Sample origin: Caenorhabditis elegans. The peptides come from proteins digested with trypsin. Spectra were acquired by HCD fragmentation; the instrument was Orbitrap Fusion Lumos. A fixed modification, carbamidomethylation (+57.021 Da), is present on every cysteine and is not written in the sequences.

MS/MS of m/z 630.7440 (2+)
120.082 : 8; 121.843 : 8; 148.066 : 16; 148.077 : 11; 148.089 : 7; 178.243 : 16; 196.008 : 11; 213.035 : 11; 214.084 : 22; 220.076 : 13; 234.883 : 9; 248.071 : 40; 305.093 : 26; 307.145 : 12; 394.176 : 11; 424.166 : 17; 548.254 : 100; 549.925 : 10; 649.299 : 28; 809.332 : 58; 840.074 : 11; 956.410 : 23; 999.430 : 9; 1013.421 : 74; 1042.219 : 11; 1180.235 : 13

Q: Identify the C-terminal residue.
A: Lysine [K].

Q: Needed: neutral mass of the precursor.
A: Taking the proton mass 1.00728 off the m/z and then multiplying by 2 gives 1259.473 Da.

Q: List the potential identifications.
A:
  SCGFCTPGSCK (99%)

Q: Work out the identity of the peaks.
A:
* 548.254 = y5
* 1013.421 = y9
* 809.332 = y7
* 248.071 = b2
* 649.299 = y6
* 305.093 = b3
* 956.410 = y8
* 220.076 = a2
* 307.145 = y2
* 394.176 = y3
* 120.082 = imm F